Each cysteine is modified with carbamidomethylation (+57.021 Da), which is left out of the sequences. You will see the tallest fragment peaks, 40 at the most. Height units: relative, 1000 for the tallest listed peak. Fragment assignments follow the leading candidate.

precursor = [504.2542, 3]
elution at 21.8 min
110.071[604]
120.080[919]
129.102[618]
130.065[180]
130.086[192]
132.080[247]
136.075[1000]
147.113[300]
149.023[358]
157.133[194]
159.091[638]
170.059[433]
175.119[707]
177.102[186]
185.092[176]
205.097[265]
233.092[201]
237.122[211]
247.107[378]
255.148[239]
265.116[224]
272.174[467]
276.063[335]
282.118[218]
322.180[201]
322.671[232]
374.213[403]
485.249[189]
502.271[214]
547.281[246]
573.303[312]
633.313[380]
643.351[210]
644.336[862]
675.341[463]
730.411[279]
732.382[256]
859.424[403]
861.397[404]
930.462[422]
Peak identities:
110.071  H immonium
159.091  W immonium
175.119  y1
272.174  a2
282.118  internal SGH
374.213  y4
485.249  y5-NH3
502.271  y5
573.303  y6
633.313  b13++
859.424  y9
930.462  y10
Putative peptide: WLSGHAGTQAQGAAR (firm)
Molecular formula: C64H99N23O20
Precursor error: -1.9 ppm
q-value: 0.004
Source protein: Thymidine phosphorylase (TYMP, P19971)
Protein's organism: Homo sapiens
Precursor neutral mass: 1509.741 Da
Specificity: one end was not made by the enzyme
Residues whose order the peaks leave open: W1-H5, G7-Q9, G12-A13

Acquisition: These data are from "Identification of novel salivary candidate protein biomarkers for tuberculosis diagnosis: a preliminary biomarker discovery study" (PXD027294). Material from Homo sapiens was analysed. Sample conditions: material: saliva. Proteolysis was carried out with trypsin. Data were collected with HCD fragmentation on Q Exactive.